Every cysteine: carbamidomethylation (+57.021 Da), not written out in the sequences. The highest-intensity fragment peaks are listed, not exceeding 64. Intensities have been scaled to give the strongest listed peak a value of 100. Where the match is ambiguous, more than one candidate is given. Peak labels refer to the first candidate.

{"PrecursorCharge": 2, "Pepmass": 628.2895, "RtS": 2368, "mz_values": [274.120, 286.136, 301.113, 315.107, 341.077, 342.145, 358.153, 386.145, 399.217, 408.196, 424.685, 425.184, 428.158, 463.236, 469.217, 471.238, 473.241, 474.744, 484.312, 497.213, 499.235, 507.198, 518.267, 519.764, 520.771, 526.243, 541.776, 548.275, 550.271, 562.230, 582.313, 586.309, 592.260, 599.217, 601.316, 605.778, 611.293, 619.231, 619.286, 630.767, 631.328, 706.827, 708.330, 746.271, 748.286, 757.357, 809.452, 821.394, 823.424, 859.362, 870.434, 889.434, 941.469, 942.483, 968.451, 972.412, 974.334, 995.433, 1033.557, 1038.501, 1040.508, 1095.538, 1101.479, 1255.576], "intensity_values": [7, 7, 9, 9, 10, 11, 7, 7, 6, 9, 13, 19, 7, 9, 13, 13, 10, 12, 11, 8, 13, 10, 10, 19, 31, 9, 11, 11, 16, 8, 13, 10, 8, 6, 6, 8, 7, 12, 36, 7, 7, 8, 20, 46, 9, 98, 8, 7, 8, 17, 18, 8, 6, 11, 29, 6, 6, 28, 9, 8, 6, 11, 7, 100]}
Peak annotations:
prec 1255.58
y6 757.36
prec-H2O^2 619.29
b9 995.43
y9^2 519.76
y7 870.43
b8^2 424.69
y8^2 471.24
b5 499.24
y10^2 548.28
y10 1095.54
b3 315.11
internal PDHF 497.21
a4 358.15
b4 386.15
y8 941.47
Proposed sequence: CGPALPDHFLE (99%)
Chemical formula: C56H82N14O17S | Calculated mass: 1254.5703 Da | Precursor error: -4.7 ppm | Intensity explained: 43% | Backbone bonds with an ion: 7 of 10 | Source protein: Putative acyl-CoA synthetase CCNA_01223 (CCNA_01223, A0A0H3C605) | Protein positions: 386-396 | Measured neutral mass: 1254.564 Da | Cleavage: one end was not made by the enzyme | Order not fixed by the main ion series: P6-H8, L10-E11

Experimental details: The sample derives from Caulobacter vibrioides NA1000. Sample details: strain: NA1000; medium: PYE. Protein digestion was performed with trypsin. The instrument in this experiment was timsTOF Pro.